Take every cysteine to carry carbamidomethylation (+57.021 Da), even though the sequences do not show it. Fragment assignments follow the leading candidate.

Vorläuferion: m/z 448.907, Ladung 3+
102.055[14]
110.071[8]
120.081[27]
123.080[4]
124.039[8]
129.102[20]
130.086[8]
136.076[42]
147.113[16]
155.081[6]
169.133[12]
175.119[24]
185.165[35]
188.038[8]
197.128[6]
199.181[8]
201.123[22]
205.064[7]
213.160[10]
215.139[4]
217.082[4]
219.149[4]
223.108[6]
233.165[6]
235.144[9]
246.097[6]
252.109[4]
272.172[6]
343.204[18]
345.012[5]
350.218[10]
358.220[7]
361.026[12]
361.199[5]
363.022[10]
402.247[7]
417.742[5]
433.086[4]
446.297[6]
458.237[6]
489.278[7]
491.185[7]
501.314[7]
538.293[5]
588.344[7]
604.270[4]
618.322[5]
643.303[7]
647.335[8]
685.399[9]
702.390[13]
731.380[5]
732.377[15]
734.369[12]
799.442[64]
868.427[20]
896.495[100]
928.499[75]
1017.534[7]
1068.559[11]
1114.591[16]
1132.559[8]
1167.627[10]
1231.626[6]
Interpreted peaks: 175.119 -> y1 +R, 538.293 -> y4 +LYS, 732.377 -> y6 +GH, 928.499 -> y8 +PV, 1132.559 -> y10 +GM[Oxidation], 1231.626 -> y11 +V, 213.160 -> b2 +IV, 1068.559 -> y10-CH4SO, 1167.627 -> y11-CH4SO, 185.165 -> a2, 110.071 -> imm H, 136.076 -> imm Y
Top candidate: IVGM[Oxidation]PVGHLYSR (secure, 99%)
Calculated monoisotopic mass: 1343.7020 Da | Share of listed intensity explained: 29% | Bonds covered: 6 of 11 | Residues the ladder does not order: G3-M4, P5-V6, G7-H8, L9-S11

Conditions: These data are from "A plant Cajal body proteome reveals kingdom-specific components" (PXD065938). Organism of origin: Nicotiana benthamiana. The digesting enzyme was trypsin. Charge deconvolution was applied to those fragments whose charge was readable.